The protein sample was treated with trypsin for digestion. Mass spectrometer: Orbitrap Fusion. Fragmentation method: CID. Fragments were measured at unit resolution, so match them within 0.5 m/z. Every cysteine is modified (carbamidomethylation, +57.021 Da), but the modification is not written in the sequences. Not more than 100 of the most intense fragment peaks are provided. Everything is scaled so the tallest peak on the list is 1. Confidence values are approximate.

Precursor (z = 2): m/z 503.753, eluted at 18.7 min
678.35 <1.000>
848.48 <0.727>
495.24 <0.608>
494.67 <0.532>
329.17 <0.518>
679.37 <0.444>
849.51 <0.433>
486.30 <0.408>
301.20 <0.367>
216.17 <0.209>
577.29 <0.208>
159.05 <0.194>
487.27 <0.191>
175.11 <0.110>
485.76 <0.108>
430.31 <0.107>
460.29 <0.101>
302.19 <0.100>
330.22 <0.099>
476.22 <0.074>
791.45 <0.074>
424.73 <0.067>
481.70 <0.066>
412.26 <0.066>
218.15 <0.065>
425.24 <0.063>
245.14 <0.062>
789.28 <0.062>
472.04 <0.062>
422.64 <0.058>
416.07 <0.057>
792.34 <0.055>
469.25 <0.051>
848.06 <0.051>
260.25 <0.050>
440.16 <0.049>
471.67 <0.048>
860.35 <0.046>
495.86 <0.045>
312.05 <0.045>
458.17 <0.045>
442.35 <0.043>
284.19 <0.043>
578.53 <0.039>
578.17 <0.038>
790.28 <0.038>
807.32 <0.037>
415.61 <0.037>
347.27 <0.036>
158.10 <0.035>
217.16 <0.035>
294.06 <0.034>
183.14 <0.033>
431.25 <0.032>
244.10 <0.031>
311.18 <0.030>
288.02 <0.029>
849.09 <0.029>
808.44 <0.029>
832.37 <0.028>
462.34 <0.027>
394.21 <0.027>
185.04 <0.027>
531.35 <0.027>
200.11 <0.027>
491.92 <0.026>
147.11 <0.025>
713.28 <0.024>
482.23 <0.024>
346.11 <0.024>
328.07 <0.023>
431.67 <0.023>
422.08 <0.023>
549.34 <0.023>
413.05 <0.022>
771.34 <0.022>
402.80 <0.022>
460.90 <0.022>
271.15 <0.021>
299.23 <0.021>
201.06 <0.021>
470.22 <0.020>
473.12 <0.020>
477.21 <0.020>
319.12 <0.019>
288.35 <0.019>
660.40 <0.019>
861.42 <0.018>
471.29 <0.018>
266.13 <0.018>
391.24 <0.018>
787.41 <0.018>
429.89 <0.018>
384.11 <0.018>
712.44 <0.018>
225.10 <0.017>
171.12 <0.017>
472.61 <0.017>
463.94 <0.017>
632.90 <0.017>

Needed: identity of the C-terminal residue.
That is lysine (K).

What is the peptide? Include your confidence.
SAGLTTEEAK
Assignment confidence: secure
Other possibilities: nothing close

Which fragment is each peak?
147.11	y1
159.05	b2
200.11	y2-H2O
216.17	b3
218.15	y2
301.20	a4
311.18	b4-H2O
329.17	b4
347.27	y3
412.26	b5-H2O
430.31	b5
431.25	b5 13C
460.29	y9²⁺
476.22	y4
477.21	y4 13C
495.24	precursor-H2O²⁺
531.35	b6
577.29	y5
578.17	y5 13C
678.35	y6
679.37	y6 13C
771.34	b8-H2O
789.28	b8
790.28	b8 13C
791.45	y7
848.48	y8
860.35	b9
861.42	b9 13C

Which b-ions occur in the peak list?
b2, b3, b4, b5, b6, b8 and b9.